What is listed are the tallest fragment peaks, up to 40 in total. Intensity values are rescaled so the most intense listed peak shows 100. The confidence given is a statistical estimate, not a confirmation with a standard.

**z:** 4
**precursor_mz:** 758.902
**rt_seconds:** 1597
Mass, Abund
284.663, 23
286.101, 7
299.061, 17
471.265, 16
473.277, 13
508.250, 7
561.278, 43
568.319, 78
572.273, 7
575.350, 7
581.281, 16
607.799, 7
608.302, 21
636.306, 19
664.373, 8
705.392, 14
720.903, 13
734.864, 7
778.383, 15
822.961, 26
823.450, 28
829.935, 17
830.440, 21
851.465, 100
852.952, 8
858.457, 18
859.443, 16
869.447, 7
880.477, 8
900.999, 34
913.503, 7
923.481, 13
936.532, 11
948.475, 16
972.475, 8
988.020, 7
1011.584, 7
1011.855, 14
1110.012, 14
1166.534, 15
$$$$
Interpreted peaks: 851.465 = y(16)++ | 561.278 = b(5) | 900.999 = y(17)++ | 822.961 = y(15)++ | 858.457 = b(8) | 581.281 = b(11)++ | 473.277 = y(8)++ | 720.903 = y(13)++ | 936.532 = y(18)++ | 664.373 = y(12)++ | 607.799 = b(12)-H2O++ | 575.350 = y(5) | 572.273 = b(11)-H2O++
Shortlist: {"RAM(+15.99)SVPVTSDTAVGGFILPGDRVDVLSTR": "90%"}
PTMs: oxidation on M3 | Elemental formula: C130H218N38O43S | Intensity explained: 41% | Bond coverage: 10 of 28 | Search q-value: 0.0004 | Source protein: Pilus assembly protein CpaB (cpaB, A0A0H3CC71) | Protein positions: 161-189 | Residues whose order the peaks leave open: R1-V5, P6-T8, S9-T11, G15-F16, L18-D21, R22-D24, V25-R29

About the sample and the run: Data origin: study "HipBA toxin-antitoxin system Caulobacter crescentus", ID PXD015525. Source species: Caulobacter vibrioides NA1000. The study examines three hipBA toxin-antitoxin modules in Caulobacter crescentus and their role in antibiotic persistence and phosphorylation of aminoacyl-tRNA synthetases. These runs are an initial phosphoproteome of unstressed wild-type NA1000 in exponential growth, analysed as strong cation exchange fractions enriched for phosphopeptides. Experimental condition: strain: NA1000; material: cells; genotype: wild type; time: exponential phase; medium: PYE; extract: SCX fraction, IMAC phosphopeptide enrichment. Cleavage enzyme: trypsin. Measured on Q Exactive (HCD).